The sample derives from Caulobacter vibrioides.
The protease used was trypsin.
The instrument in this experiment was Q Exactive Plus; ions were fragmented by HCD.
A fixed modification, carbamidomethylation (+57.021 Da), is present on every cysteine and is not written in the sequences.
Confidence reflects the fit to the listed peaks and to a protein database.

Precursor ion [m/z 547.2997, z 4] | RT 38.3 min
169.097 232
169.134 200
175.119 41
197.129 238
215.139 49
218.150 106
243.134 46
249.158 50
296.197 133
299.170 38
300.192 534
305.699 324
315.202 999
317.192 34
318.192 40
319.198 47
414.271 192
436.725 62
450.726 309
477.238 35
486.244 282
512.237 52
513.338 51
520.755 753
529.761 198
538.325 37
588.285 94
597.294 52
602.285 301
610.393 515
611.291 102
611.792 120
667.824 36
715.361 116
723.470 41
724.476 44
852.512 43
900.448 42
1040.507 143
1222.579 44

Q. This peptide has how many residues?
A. Residues: 21.

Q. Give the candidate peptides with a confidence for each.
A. NAIHHAAGQASYIELPVVPAK
Certainty: 0.99

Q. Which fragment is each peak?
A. [(169.097, "PA internal"), (169.134, "PV-CO internal"), (197.129, "PV internal"), (215.139, "IE-CO internal"), (218.150, "y2"), (243.134, "IE internal"), (296.197, "PVV internal"), (299.170, "b3"), (305.699, "y6++"), (315.202, "y3"), (414.271, "y4"), (450.726, "b9++"), (477.238, "b10-H2O++"), (486.244, "b10++"), (513.338, "y5"), (520.755, "b11-H2O++"), (529.761, "b11++"), (602.285, "b12-H2O++"), (610.393, "y6"), (611.291, "b12++"), (611.792, "b12++ isotope"), (667.824, "b13++"), (715.361, "b7"), (723.470, "y7"), (852.512, "y8"), (900.448, "b9"), (1040.507, "b11-H2O")]

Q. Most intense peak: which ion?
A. Ion: y3. m/z: 315.202. Corresponds to the last 3 residues (PAK), charge 1+.

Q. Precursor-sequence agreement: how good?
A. m/z calculated: 547.2984. Resulting error: +2.4 ppm.